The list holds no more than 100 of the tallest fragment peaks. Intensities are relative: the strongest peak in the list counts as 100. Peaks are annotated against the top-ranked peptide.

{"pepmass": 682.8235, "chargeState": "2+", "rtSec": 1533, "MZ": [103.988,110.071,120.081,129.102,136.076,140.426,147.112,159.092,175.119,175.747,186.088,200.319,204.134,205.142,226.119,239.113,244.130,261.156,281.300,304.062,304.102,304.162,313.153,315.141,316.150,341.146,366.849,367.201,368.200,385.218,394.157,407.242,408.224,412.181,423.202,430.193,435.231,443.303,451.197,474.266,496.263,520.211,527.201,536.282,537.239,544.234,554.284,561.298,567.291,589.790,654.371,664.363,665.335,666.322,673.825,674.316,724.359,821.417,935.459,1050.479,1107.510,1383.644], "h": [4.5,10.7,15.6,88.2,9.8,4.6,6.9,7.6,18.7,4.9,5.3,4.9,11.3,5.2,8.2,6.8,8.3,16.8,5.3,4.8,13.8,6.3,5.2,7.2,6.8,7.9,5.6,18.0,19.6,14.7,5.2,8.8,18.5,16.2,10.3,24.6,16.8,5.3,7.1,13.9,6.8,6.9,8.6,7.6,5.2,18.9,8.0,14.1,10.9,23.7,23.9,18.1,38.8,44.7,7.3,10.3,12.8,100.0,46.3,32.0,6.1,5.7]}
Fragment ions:
136.076 → immonium Y
175.119 → y1
304.162 → y2
412.181 → b4-H2O
430.193 → b4
474.266 → y4
527.201 → b5-NH3
544.234 → b5
561.298 → y5
589.790 → y10++
673.825 → precursor-H2O++
674.316 → precursor-NH3++
724.359 → y6
821.417 → y7
935.459 → y8
1050.479 → y9
Assignment: GEKDNPYSGIER
Match probability: 99%
Elemental formula: C57H89N17O22
Theoretical neutral mass: 1363.6368 Da
Mass error: -3.2 ppm
Backbone bonds with an ion: 9 of 11
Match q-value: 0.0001
Precursor neutral mass: 1363.632 Da
Order not shown by the fragments: G1-E2, G9-I10

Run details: Sample origin: Maribacter sp. MAR_2009_72. Sample conditions: strain: MAR_2009_72 (DSM 29384); material: cells; medium: HaHa_100V with 0.3 g/L casamino acids; treatment: galactose; dose: 2 g/L; time: harvest at OD600 0.25. Protease: trypsin. Instrument = Q Exactive HF; fragmentation = HCD.